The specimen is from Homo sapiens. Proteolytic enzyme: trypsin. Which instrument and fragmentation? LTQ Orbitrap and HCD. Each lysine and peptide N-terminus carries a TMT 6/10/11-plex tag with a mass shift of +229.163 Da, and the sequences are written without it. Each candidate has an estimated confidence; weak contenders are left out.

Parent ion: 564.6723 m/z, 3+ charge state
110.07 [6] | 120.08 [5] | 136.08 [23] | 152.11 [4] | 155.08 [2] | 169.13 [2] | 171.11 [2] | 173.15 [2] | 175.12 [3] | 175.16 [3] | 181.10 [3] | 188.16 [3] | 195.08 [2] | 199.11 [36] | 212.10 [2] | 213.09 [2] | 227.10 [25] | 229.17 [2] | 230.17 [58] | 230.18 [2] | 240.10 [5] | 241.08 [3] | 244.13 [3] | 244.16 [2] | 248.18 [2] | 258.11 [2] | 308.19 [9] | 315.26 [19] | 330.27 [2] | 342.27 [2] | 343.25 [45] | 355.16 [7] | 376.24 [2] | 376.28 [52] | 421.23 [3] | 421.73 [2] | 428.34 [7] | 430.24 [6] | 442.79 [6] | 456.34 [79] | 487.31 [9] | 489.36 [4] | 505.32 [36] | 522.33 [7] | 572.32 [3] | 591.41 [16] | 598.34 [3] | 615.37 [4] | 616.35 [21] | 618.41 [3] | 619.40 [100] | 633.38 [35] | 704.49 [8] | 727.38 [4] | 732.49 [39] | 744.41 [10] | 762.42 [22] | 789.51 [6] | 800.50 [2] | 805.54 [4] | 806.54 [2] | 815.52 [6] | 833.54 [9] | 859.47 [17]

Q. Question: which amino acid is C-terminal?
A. Lysine, K.

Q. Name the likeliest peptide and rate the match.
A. ILYLTPEQEK (confidence 99%)

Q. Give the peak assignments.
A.
136.08,imm(Y)
171.11,int. TP-CO
181.10,int. TP-H2O
199.11,int. TP
227.10,int. PE
230.17,tag ion
240.10,int. EQ-H2O
244.16,y2-H2O^2+
258.11,int. EQ
308.19,y3-H2O^2+
315.26,a1
343.25,b1
355.16,int. PEQ
376.28,y1
421.23,y5-H2O^2+
421.73,y5-NH3^2+
428.34,a2
430.24,y5^2+
456.34,b2
487.31,y2-H2O
505.32,y2
591.41,a3
615.37,y3-H2O
616.35,y3-NH3
619.40,b3
633.38,y3
704.49,a4
732.49,b4
744.41,y4-H2O
762.42,y4
805.54,a5
815.52,b5-H2O
833.54,b5
859.47,y5

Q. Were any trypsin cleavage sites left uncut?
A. None present.